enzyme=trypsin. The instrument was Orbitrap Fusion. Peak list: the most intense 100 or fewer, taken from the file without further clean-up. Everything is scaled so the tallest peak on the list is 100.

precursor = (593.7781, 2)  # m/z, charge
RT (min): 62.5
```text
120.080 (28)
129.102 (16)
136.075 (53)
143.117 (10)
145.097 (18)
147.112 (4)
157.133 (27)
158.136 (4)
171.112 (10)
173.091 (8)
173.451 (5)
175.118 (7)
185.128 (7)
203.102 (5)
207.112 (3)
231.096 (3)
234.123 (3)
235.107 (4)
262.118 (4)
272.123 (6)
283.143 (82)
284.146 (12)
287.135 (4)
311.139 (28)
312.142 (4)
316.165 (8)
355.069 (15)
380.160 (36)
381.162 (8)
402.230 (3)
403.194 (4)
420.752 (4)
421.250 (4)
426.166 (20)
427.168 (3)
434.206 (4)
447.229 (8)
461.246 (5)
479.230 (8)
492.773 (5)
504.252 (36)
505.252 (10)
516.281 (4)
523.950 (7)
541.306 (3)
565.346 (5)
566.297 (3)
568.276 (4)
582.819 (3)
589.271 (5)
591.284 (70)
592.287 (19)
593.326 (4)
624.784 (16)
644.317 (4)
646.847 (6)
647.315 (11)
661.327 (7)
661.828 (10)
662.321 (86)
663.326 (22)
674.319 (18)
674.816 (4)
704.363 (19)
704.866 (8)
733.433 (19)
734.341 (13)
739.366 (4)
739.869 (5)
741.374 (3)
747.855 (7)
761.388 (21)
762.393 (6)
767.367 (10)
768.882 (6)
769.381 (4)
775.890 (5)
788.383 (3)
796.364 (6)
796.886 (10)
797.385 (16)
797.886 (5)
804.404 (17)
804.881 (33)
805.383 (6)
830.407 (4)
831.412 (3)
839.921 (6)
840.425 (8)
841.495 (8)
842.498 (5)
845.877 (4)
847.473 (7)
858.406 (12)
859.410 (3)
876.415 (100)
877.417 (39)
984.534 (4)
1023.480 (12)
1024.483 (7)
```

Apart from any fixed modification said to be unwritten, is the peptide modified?
Yes - formylation on S3.

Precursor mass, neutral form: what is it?
Applying (m/z − 1.00728) × 2 yields 1185.542 Da.

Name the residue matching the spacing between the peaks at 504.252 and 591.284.
Gap of 87.032 observed, consistent with residue mass 87.032 for serine (S).

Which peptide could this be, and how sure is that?
YFS(fo)VASGGGTGR
Confidence in the match: probable
Not ruled out: nothing close

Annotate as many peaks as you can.
120.080 = imm. F; 136.075 = imm. Y; 143.117 = int VA-CO; 171.112 = int VA; 175.118 = y1; 283.143 = a2; 284.146 = a2+i; 311.139 = b2; 312.142 = b2+i; 316.165 = y3-NH3; 426.166 = b3; 427.168 = b3+i; 447.229 = y5; 504.252 = y6; 505.252 = y6+i; 591.284 = y7; 592.287 = y7+i; 662.321 = y8; 663.326 = y8+i; 761.388 = y9; 762.393 = y9+i; 858.406 = y10-H2O; 859.410 = y10-H2O+i; 876.415 = y10; 877.417 = y10+i; 1023.480 = y11; 1024.483 = y11+i

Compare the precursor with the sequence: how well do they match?
m/z calculated: 593.7780. Resulting error: +0.2 ppm.

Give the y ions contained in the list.
y1, y5, y6, y7, y8, y9, y10 and y11.

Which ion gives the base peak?
Ion y10 is the peak at m/z 876.415: the last 10 residues (SVASGGGTGR), charge 1+.